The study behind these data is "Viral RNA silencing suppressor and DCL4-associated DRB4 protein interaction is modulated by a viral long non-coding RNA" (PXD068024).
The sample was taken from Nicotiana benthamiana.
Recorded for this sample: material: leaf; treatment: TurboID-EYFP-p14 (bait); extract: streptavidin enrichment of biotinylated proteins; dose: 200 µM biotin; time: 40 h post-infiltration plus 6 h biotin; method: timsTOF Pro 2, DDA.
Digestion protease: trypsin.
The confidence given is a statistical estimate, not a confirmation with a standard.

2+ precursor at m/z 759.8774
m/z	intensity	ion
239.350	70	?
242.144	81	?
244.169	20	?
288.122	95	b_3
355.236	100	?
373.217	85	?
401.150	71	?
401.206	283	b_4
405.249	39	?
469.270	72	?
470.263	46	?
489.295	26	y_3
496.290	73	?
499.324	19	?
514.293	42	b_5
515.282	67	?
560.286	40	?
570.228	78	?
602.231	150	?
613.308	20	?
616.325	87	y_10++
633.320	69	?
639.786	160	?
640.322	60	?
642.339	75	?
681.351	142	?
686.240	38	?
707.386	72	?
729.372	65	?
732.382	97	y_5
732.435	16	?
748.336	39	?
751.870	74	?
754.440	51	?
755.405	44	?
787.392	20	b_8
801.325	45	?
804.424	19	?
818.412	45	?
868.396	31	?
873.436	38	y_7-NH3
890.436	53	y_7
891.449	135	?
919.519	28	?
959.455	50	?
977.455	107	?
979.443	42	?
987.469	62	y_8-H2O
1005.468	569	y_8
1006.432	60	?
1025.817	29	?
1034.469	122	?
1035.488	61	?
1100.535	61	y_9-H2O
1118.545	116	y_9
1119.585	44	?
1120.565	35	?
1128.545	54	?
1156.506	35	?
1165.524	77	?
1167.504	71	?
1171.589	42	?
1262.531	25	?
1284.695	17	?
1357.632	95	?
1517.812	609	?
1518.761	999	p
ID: TGEIIDSAENWKR
Confidence in the match: confident, 99%
Error: -4.7 ppm | Matched intensity: 40% | Bonds covered: 6 of 12 | Observed mass: 1517.740 Da
Further peaks fit a co-eluting peptide: LQLMGSDAAEAQASK (2+), giving b_3 355.236, y_6 633.320, y_10 977.455, y_12 1165.524